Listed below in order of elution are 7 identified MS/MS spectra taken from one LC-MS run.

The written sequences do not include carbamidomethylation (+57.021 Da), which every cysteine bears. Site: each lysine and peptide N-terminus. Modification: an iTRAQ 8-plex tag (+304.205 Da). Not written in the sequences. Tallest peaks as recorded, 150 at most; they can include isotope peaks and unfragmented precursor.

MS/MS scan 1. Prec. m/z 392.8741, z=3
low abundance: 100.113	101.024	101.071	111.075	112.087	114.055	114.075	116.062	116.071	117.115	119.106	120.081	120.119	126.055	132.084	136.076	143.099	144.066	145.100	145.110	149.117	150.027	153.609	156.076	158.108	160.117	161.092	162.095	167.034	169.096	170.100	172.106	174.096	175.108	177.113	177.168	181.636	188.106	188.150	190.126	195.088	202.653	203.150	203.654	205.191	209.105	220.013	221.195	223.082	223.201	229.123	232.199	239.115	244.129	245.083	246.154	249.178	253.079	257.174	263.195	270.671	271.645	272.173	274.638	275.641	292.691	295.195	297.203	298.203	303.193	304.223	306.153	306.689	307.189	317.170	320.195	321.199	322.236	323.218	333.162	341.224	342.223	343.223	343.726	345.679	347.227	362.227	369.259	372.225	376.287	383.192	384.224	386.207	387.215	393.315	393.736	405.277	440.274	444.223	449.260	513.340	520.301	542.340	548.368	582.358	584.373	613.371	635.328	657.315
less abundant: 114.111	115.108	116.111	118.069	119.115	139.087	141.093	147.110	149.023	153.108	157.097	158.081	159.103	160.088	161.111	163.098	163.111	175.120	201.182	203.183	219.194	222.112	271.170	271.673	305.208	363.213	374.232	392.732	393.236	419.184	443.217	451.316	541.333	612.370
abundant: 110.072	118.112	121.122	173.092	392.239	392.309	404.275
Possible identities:
* SGADVHMR, 90%
Fragment ions:
- tag reporter, 118.11
- tag reporter, 121.12
- Imm-H, 110.07
- tag reporter, 119.12
- tag reporter, 114.11
- tag reporter, 116.11
- tag reporter, 115.11
- y3++, 222.11
- y3, 443.22
- y1, 175.12
- b4, 635.33
- y2, 306.15
- b2, 449.26
- tag reporter, 117.12
- y5, 657.32
- Imm-R-NH3, 112.09
- y4++, 271.65
- tag reporter, 120.12
- Imm-H iso1, 111.08
- b3, 520.30
- y3 iso1, 444.22
- tag reporter, 119.11

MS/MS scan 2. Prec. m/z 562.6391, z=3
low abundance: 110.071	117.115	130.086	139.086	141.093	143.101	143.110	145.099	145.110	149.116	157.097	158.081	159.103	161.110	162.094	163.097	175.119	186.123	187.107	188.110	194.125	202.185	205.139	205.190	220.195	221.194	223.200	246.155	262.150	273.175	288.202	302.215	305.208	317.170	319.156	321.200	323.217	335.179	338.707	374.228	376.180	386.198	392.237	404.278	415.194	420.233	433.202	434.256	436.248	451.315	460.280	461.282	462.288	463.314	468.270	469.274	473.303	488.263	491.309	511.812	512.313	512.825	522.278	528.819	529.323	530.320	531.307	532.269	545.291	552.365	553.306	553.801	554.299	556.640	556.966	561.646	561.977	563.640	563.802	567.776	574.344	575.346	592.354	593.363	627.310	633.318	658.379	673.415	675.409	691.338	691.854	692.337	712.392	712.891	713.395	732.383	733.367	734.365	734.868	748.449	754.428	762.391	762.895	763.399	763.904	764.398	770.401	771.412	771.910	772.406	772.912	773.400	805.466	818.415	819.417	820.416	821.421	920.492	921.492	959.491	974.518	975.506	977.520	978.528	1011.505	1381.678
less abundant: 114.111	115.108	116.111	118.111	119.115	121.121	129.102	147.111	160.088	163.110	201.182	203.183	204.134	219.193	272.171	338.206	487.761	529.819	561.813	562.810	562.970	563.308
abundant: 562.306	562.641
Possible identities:
* VRDPSDCTK, 90%
Fragment ions:
- prec+++, 562.64
- tag reporter, 114.11
- tag reporter, 115.11
- tag reporter, 116.11
- tag reporter, 118.11
- prec+++ iso2, 563.31
- prec+++ iso1, 562.97
- tag reporter, 121.12
- tag reporter, 119.12
- b3++, 338.21
- b6++, 487.76
- y1, 451.32
- b6++ iso1, 488.26
- prec+++ iso3, 563.64
- b3++ iso1, 338.71
- y3, 712.39
- b3-NH3, 658.38
- b3, 675.41
- b1, 404.28
- y7+++, 376.18
- y2, 552.37
- tag reporter, 117.12
- b6, 974.52
- y6, 1011.51
- prec-H2O+++, 556.64
- y3 iso1, 713.40
- b7++, 567.78
- prec-NH3+++, 556.97

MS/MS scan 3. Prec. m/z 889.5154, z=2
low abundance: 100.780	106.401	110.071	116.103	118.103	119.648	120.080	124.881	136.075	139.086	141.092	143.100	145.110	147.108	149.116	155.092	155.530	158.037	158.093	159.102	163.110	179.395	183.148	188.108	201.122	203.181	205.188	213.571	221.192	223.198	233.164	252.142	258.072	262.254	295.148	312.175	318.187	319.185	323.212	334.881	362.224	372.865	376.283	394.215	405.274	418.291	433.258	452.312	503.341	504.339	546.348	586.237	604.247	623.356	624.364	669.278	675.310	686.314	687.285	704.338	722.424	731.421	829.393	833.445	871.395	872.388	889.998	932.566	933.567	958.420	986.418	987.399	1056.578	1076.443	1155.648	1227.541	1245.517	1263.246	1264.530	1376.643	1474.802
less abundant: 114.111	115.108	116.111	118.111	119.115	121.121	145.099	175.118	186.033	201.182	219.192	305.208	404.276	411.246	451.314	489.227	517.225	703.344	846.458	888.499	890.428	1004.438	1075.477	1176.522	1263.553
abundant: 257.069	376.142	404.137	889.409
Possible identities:
* VVNNDPIVGDK, 90%
Fragment ions:
- tag reporter, 115.11
- tag reporter, 114.11
- tag reporter, 116.11
- tag reporter, 118.11
- b1, 404.28
- tag reporter, 121.12
- tag reporter, 119.12
- y1, 451.31
- b5, 846.46
- tag ion, 305.21
- y6, 932.57
- y3, 623.36
- b2, 503.34
- y6 iso1, 933.57
- a1, 376.28
- b8, 1155.65
- y4, 722.42
- tag reporter, 116.10
- b7, 1056.58
- b4, 731.42
- b2 iso1, 504.34
- y3 iso1, 624.36
- tag reporter, 118.10

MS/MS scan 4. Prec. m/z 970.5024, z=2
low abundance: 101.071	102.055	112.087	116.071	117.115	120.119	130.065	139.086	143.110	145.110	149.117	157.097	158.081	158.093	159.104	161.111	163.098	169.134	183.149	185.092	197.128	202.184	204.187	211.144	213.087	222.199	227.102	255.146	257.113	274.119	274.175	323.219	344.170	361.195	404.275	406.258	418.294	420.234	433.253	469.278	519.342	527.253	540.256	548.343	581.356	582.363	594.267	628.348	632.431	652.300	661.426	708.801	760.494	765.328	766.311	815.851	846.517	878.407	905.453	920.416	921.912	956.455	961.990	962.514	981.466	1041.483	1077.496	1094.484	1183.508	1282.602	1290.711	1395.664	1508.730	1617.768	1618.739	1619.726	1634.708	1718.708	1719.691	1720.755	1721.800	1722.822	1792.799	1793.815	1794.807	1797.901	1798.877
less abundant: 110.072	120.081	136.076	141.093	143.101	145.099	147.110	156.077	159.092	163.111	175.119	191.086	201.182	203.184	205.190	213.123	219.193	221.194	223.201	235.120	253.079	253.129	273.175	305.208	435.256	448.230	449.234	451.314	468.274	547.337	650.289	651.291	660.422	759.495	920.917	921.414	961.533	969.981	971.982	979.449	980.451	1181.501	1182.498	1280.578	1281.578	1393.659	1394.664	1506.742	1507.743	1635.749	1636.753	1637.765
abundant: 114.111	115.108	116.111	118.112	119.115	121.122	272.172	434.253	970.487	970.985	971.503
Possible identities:
* EILVSDTIDSDSWR, 99%
Fragment ions:
- tag reporter, 118.11
- b1, 434.25
- tag reporter, 114.11
- tag reporter, 116.11
- tag reporter, 115.11
- tag reporter, 121.12
- tag reporter, 119.12
- y3, 448.23
- y5, 650.29
- b2, 547.34
- y1, 175.12
- b3, 660.42
- y10, 1181.50
- y8, 979.45
- b4, 759.50
- y12, 1393.66
- y13, 1506.74
- y11, 1280.58
- y12 iso1, 1394.66
- y5 iso1, 651.29
- Imm-W, 159.09
- y10 iso1, 1182.50
- y13 iso1, 1507.74
- y11 iso1, 1281.58
- y8 iso1, 980.45
- y3 iso1, 449.23
- b6, 961.53
- b1 iso1, 435.26
- b2 iso1, 548.34
- a2, 519.34
- b3 iso1, 661.43
- a1, 406.26
- b9, 1290.71
- a3, 632.43
- y12 iso2, 1395.66
- prec-NH3++, 961.99
- y2-NH3, 344.17
- y2, 361.20
- y9, 1094.48
- Imm-R-NH3, 112.09
- y1-NH3, 158.09
- y5 iso2, 652.30
- y6, 765.33
- y7, 878.41
- tag reporter, 117.12
- b4 iso1, 760.49
- b5, 846.52
- Imm-E, 102.06
- tag reporter, 120.12
- y10 iso2, 1183.51

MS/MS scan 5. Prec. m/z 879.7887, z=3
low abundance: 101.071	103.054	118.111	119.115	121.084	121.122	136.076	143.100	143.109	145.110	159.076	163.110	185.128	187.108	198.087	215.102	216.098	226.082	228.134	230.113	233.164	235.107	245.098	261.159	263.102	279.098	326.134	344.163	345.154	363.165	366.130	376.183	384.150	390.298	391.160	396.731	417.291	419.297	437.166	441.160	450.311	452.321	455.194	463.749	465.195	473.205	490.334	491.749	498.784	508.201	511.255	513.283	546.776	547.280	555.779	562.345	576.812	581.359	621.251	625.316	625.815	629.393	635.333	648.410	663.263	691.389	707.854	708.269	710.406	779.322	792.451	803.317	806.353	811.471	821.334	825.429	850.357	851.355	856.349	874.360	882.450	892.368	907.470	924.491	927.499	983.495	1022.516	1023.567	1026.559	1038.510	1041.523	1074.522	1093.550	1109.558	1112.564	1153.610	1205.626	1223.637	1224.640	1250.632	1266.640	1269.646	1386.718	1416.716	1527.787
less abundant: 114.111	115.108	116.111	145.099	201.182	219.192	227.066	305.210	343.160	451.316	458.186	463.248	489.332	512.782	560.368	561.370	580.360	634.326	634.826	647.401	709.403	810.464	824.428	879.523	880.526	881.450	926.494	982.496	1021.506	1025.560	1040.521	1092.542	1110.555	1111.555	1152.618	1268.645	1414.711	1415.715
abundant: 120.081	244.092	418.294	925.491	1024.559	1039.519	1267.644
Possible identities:
* IAASYDVQDFIAGTGDEEK, 99%
Fragment ions:
- b6, 925.49
- b7, 1024.56
- b1, 418.29
- b9, 1267.64
- int. QD, 244.09
- y7, 1039.52
- tag reporter, 114.11
- y1, 451.32
- y8, 1110.56
- b3, 560.37
- b6 iso1, 926.49
- y5, 881.45
- tag reporter, 115.11
- b9 iso1, 1268.65
- tag reporter, 116.11
- b2, 489.33
- b7 iso1, 1025.56
- b4, 647.40
- int. DVQ, 343.16
- y3, 709.40
- b10, 1414.71
- y2, 580.36
- y7 iso1, 1040.52
- tag ion, 305.21
- b5, 810.46
- y8 iso1, 1111.56
- y4, 824.43
- y6, 982.50
- b8, 1152.62
- y8-H2O, 1092.54
- y7-H2O, 1021.51
- b10 iso1, 1415.72
- b3 iso1, 561.37
- int. DVQD, 458.19
- int. SYD, 366.13
- Imm-Y, 136.08
- y5 iso1, 882.45
- b9 iso2, 1269.65
- int. VQ, 228.13
- int. DF-CO, 235.11
- y9, 1223.64
- int. DF, 263.10
- b5-H2O, 792.45
- int. QDF, 391.16
- b1 iso1, 419.30
- b6 iso2, 927.50
- int. FI-CO, 233.16
- y3-H2O, 691.39
- int. YD, 279.10
- y8-H2O iso1, 1093.55
- b4-H2O, 629.39
- int. DVQ iso1, 344.16
- b5 iso1, 811.47
- b7 iso2, 1026.56
- y6 iso1, 983.50
- y8-H2O++, 546.78
- tag reporter, 121.12
- Imm-Q, 101.07
- y7-H2O++, 511.26
- y2-H2O, 562.35
- y1 iso1, 452.32
- y3 iso1, 710.41
- y7 iso2, 1041.52
- int. DV-CO, 187.11
- b2 iso1, 490.33
- int. QD iso1, 245.10
- y9 iso1, 1224.64
- y8 iso2, 1112.56
- tag reporter, 119.12
- b4 iso1, 648.41
- b10 iso2, 1416.72
- int. AS, 159.08
- int. DV, 215.10
- b11, 1527.79
- tag reporter, 118.11
- a1, 390.30
- y4 iso1, 825.43
- int. FI, 261.16
- int. ASYD, 437.17
- y2 iso1, 581.36
- y7-H2O iso1, 1022.52
- int. GTG-H2O, 198.09
- int. GTG, 216.10
- y9-H2O, 1205.63
- int. SYDV, 465.20
- y8++, 555.78
- a10, 1386.72
- int. AAS, 230.11
- y8-H2O++ iso1, 547.28
- int. IA, 185.13
- int. DFI, 376.18
- y6++, 491.75

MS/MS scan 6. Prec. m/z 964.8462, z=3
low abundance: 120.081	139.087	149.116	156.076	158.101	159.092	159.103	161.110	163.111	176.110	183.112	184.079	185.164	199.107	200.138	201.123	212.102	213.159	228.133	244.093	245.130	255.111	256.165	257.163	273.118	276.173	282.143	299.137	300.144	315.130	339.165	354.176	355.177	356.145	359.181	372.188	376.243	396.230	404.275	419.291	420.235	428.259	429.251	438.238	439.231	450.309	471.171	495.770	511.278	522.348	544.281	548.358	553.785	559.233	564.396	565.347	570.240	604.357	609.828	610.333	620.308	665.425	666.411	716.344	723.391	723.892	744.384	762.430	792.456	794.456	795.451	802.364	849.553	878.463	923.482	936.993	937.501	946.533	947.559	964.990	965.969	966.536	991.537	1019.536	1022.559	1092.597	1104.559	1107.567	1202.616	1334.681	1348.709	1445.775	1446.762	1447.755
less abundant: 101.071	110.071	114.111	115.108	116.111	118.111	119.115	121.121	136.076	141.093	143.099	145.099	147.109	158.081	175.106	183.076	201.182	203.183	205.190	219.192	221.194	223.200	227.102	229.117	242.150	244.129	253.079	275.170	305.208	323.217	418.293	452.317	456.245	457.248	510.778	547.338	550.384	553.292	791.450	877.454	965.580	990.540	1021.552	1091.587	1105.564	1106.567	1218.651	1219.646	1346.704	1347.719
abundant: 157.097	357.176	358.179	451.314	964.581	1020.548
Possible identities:
* LEGGTDLDLQVLDQAPEEDVK, 99%
Fragment ions:
- int. DLQ, 357.18
- y1, 451.31
- y6, 1020.55
- int. DLQ iso1, 358.18
- b8, 1105.56
- tag reporter, 121.12
- tag reporter, 114.11
- tag reporter, 118.11
- tag reporter, 115.11
- tag reporter, 116.11
- tag reporter, 119.12
- b1, 418.29
- b8 iso1, 1106.57
- y6 iso1, 1021.55
- y2, 550.38
- int. DLQV, 456.25
- b6, 877.45
- b9, 1218.65
- b2, 547.34
- Imm-Q, 101.07
- b10, 1346.70
- y6++, 510.78
- y1 iso1, 452.32
- b9 iso1, 1219.65
- y7, 1091.59
- b7, 990.54
- b8 iso2, 1107.57
- int. PEED, 471.17
- y6++ iso1, 511.28
- b6 iso1, 878.46
- y4, 794.46
- int. EGG, 244.09
- b3, 604.36
- y6 iso2, 1022.56
- int. DLQ iso2, 359.18
- b5, 762.43
- b11, 1445.78
- b7 iso1, 991.54
- y9, 1334.68
- y7 iso1, 1092.60
- int. PEE, 356.15
- int. DQA, 315.13
- y10, 1447.76
- prec++, 1446.76
- y8-NH3, 1202.62
- int. PEEDV, 570.24

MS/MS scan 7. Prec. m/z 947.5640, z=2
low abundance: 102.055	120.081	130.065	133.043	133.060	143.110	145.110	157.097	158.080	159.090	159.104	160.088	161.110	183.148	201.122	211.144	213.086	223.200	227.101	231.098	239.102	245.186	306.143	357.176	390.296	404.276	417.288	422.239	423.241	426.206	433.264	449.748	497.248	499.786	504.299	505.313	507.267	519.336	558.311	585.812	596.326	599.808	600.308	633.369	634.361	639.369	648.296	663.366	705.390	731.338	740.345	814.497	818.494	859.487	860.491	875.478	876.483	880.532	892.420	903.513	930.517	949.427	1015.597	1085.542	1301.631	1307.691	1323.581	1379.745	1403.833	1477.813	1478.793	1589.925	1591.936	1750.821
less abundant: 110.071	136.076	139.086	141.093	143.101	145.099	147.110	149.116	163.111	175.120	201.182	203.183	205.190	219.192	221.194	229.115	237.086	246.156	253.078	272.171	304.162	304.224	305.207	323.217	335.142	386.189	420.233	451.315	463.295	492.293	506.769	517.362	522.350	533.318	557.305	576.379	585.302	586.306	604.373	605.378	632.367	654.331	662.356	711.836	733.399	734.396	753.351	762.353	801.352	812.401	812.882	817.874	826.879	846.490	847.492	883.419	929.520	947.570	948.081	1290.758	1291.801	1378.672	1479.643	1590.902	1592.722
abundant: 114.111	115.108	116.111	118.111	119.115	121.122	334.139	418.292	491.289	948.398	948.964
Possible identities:
* WLPLAEASSLAK, 90%
Fragment ions:
- tag reporter, 114.11
- tag reporter, 118.11
- tag reporter, 115.11
- tag reporter, 116.11
- tag reporter, 119.12
- tag reporter, 121.12
- b1, 491.29
- b2, 604.37
- y1, 451.32
- y10, 1290.76
- a1, 463.30
- b2 iso1, 605.38
- y2, 522.35
- b1 iso1, 492.29
- a2, 576.38
- y6, 880.53
- Imm-W, 159.09
- b4, 814.50
- Imm-E, 102.06
- y11, 1403.83

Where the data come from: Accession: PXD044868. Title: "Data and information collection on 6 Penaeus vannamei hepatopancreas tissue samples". Organism(s): Penaeus vannamei. The sample: material: hepatopancreas; treatment: white spot syndrome virus infection; time: 12 h post infection. The enzyme used for digestion was trypsin. Measurements were performed with Q Exactive HF as the instrument.